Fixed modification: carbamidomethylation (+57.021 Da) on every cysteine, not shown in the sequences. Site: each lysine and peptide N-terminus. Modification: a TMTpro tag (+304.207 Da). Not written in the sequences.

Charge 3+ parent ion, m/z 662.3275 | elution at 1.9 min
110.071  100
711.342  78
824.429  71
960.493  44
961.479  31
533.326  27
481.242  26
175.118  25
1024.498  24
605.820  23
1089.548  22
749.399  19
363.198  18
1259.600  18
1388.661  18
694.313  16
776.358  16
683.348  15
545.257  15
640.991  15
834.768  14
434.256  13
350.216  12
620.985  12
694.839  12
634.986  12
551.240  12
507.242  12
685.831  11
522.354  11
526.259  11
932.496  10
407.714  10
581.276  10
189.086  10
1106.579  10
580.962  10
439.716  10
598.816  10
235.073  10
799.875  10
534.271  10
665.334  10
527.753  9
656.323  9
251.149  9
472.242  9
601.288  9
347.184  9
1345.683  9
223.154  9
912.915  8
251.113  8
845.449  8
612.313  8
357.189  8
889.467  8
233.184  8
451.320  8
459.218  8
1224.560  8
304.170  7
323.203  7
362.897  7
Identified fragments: y1 +R (175.12) | y3 +ST (363.20) | y4 +Y (526.26) | y6 +NA (711.34) | y7 +L (824.43) | y8 +H (961.48) | y8++ (481.24) | y10 +GA (1089.55) | y14++ (776.36) | b1 +E (434.26) | b2 +V (533.33) | b4 +ES (749.40) | b7 +M[Oxidation]GA (1024.50) | b8++ +H (581.28) | b10 +LN (1388.66) | b10++ (694.84) | y6-NH3 (694.31) | y8-H2O++ (472.24) | y12-CH4SO (1259.60) | b7-CH4SO (960.49) | b10-H2O++ (685.83) | parent-CH4SO+++ (640.99) | parent-H2O+++ (656.32) | int ST (189.09) | int HL-CO (223.15) | int SM[Oxidation] (235.07) | int HL (251.15) | H immonium (110.07)
Best candidate: EVESM[Oxidation]GAHLNAYSTR, 0.99
Chemical formula: C77[13C]7H134N22[15N]2O29S
Theoretical neutral mass: 1983.9645 Da
Intensity explained: 65%

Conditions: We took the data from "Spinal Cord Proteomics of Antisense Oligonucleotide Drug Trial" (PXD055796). This one is from Homo sapiens. Conditions of this sample: run type: fraction series; material: spinal cord tissue; extract: high-pH reversed-phase peptide fraction; fraction: 62. Protease for the digest: trypsin. Note that the data were acquired on Orbitrap Astral with HCD fragmentation.